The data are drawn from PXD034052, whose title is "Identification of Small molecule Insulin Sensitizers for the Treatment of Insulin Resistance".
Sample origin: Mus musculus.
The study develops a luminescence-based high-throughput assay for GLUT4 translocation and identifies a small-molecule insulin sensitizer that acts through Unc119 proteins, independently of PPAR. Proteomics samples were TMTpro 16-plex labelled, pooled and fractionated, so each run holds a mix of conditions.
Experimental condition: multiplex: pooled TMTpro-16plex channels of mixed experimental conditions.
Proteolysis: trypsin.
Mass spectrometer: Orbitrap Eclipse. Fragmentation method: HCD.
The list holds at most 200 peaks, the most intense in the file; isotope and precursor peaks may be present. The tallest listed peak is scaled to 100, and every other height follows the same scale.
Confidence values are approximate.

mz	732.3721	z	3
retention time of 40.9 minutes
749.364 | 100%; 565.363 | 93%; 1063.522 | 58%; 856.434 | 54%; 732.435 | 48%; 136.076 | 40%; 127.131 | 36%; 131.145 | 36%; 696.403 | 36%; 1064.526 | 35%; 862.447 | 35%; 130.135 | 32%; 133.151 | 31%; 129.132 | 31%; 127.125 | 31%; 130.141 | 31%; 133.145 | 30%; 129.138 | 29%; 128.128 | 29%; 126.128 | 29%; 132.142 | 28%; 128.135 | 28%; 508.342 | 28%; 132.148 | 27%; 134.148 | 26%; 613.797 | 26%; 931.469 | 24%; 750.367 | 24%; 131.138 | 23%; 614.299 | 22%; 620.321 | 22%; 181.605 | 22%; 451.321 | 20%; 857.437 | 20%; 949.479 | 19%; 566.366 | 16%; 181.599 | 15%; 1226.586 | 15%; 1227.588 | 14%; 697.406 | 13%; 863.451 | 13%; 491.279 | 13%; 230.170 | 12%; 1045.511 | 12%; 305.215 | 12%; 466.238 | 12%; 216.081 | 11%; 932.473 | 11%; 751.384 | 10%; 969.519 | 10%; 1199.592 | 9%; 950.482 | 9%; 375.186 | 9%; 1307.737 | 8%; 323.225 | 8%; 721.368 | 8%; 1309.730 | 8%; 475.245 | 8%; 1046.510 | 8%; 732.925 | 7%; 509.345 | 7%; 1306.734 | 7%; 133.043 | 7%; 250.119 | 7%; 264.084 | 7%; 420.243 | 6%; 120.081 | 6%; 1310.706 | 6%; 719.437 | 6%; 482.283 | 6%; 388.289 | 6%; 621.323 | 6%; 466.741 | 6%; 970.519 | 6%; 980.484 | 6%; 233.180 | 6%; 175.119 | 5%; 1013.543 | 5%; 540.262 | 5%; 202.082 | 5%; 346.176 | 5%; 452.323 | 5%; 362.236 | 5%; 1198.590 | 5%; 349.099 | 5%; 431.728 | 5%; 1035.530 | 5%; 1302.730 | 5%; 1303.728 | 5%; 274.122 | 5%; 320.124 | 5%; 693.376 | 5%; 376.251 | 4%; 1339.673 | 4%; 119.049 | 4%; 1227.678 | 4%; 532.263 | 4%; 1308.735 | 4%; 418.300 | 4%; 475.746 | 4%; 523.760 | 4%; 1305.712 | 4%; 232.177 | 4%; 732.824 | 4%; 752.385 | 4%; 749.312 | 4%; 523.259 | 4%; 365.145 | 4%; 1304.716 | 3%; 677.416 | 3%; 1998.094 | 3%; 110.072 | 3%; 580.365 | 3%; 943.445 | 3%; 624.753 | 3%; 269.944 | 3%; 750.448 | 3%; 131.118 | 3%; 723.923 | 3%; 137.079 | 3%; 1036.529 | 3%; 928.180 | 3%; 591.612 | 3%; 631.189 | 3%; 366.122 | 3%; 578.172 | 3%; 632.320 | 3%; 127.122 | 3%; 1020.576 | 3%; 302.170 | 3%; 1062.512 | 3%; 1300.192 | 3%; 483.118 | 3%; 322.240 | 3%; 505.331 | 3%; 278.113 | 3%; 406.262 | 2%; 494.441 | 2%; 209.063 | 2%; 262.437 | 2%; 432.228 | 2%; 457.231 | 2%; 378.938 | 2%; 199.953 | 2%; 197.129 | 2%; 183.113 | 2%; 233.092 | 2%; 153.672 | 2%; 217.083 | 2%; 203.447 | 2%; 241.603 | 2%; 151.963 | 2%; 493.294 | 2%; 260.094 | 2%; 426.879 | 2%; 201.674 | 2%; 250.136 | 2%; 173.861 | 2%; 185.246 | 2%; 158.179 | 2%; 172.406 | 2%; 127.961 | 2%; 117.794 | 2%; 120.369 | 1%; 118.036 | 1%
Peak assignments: b4 = 749.364, y3 = 565.363, b7 = 1063.522, y5 = 856.434, immonium Y = 136.076, reporter ion = 127.131, reporter ion = 131.145, y4 = 696.403, b7 isotope = 1064.526, b5 = 862.447, reporter ion = 130.135, reporter ion = 133.151, reporter ion = 129.132, reporter ion = 127.125, reporter ion = 130.141, reporter ion = 133.145, reporter ion = 129.138, reporter ion = 128.128, reporter ion = 126.128, reporter ion = 132.142, reporter ion = 128.135, y2 = 508.342, reporter ion = 132.148, reporter ion = 134.148, b6-H2O = 931.469, b4 isotope = 750.367, reporter ion = 131.138, b3 = 620.321, y1 = 451.321, y5 isotope = 857.437, b6 = 949.479, y3 isotope = 566.366, b8 = 1226.586, b8 isotope = 1227.588, y4 isotope = 697.406, b5 isotope = 863.451, b2 = 491.279, b7-H2O = 1045.511, intact tag = 305.215, b6-H2O isotope = 932.473, y6 = 969.519, b6 isotope = 950.482, a4 = 721.368, b7-H2O isotope = 1046.510, y2 isotope = 509.345, immonium C(cam) = 133.043, int(NY-CO) = 250.119, b3 isotope = 621.323, y6 isotope = 970.519, int(SN) = 202.082, y1 isotope = 452.323, b1 = 362.236, a8 = 1198.590, int(C[Carbamidomethyl]MG) = 349.099, a7 = 1035.530, int(IC[Carbamidomethyl]) = 274.122, b9 = 1339.673, int(SNY) = 365.145, immonium Y isotope = 137.079, a7 isotope = 1036.529, reporter ion = 127.122, int(NY) = 278.113
Leading candidate: [TMTpro]-GEEELSNYIC[Carbamidomethyl]MGGK[TMTpro]
Reliability: high
Close rivals: n/a
Modified residues: a TMTpro tag on the N-terminus, carbamidomethylation on C10 and a TMTpro tag on K14
Chemical formula: C81[13C]14H153N19[15N]4O31S2
Error: +2.2 ppm
Share of listed intensity explained: 71%
Taxon: Mus musculus
Measured neutral mass: 2194.094 Da
Order taken from the database: none